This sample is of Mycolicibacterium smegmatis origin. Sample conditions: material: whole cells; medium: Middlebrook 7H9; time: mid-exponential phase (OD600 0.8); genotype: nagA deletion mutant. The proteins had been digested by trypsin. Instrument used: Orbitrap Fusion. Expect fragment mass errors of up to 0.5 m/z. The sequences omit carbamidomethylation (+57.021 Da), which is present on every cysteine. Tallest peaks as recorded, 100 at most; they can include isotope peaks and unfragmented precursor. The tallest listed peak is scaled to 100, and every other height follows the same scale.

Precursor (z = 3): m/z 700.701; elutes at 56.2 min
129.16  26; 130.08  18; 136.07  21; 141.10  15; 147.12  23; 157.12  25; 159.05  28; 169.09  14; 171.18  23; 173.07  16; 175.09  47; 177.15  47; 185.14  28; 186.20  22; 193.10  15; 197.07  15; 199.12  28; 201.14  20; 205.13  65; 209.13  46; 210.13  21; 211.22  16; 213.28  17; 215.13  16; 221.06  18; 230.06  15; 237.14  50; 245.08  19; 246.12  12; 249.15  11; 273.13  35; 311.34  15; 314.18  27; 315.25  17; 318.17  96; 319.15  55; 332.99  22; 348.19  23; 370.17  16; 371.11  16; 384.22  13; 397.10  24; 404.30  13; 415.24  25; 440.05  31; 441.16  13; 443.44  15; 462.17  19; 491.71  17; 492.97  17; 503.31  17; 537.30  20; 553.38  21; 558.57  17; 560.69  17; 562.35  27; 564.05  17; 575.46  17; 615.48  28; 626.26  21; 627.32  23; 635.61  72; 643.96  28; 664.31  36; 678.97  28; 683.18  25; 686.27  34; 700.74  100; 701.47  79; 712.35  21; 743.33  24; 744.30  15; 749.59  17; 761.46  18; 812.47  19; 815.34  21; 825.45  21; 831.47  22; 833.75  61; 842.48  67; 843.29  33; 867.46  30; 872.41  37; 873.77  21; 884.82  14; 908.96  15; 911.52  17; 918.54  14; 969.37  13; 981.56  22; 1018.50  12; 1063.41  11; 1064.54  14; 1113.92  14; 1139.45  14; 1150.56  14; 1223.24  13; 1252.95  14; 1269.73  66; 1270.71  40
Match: GFLVPTDTPGFTANEIHRK
Confidence: confident
Modifications: none; Molecular formula: C95H146N26O28; Bond coverage: 10 of 18; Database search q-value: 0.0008; Protein match: Acyl CoA dehydrogenase (MSMEI_6506, I7GBF0); Residues: 196-214; Organism: Mycolicibacterium smegmatis; Precursor neutral mass: 2099.081 Da
Matched peaks:
147.12	y1+
177.15	a2+
205.13	b2+
318.17	b3+
553.38	y4+
558.57	y9++
635.61	y11++
643.96	b13-H2O++
686.27	y12++
712.35	b7-H2O+
743.33	y13++
831.47	b8+
842.48	y15++
867.46	y7+
1269.73	y11+
1270.71	y11+ iso1